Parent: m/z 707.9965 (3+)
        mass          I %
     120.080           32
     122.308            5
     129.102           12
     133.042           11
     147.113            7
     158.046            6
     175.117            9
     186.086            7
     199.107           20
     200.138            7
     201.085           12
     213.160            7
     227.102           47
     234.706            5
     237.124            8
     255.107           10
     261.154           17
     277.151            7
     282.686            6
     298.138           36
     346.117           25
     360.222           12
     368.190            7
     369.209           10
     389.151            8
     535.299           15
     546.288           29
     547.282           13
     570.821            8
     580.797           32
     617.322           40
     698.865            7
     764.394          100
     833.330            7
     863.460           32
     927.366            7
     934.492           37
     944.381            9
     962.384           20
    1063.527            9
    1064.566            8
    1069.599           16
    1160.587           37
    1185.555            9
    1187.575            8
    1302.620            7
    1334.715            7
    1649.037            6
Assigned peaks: {"imm F": 120.080, "y1-H2O": 129.102, "imm C(cam)": 133.042, "y1": 147.113, "b2": 186.086, "int EP-CO": 199.107, "int AE": 201.085, "int EP": 227.102, "y2": 261.154, "int AEP": 298.138, "b3": 346.117, "y3": 360.222, "y5": 546.288, "y11^2": 580.797, "y6": 617.322, "y7": 764.394, "b8": 833.330, "y8": 863.460, "y9": 934.492, "b9-H2O": 944.381, "b9": 962.384, "y10": 1063.527, "y11": 1160.587}
Shortlist:
#1 ANC[+57.0215]IDSTAEPEAVFAGEVNK | 99%
Formula: C89H140N24O34S; Explained intensity: 74%; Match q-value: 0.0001; Precursor neutral mass: 2120.968 Da

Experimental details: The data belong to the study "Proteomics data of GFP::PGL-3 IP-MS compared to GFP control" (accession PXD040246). Species: Caenorhabditis elegans. Experimental condition: material: embryos; treatment: heat stress (26 °C); extract: GFP-Trap immunoprecipitation. The peptides result from digestion with trypsin. The instrument was Orbitrap Exploris 480, and the fragmentation method was HCD.